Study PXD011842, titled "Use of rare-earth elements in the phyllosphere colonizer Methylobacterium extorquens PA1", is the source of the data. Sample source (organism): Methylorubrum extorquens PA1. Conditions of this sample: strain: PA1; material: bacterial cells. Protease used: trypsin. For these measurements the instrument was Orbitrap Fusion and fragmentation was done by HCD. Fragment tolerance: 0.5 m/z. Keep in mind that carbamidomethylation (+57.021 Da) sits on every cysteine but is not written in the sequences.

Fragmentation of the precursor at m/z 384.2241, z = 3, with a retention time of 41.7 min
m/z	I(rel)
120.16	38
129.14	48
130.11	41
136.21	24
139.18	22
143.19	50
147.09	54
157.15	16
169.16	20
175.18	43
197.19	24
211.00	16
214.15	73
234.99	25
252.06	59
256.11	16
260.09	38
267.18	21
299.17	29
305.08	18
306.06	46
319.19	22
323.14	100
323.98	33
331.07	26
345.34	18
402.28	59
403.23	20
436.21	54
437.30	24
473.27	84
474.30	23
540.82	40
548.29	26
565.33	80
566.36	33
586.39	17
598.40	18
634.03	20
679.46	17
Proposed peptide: NHALEIAAALK
Match probability: 0.99
Mods: none
Theoretical neutral mass: 1149.6506 Da
Precursor mass error: -0.1 ppm
Intensity explained: 50%
Neutral mass: 1149.650 Da
Explained peaks: 147.09 (y1), 234.99 (b2-17), 252.06 (b2), 260.09 (y2), 305.08 (b3-18), 306.06 (b3-17), 323.14 (b3), 402.28 (y4), 403.23 (y4+i), 436.21 (b4), 473.27 (y5), 474.30 (y5+i), 565.33 (b5), 566.36 (b5+i), 586.39 (y6)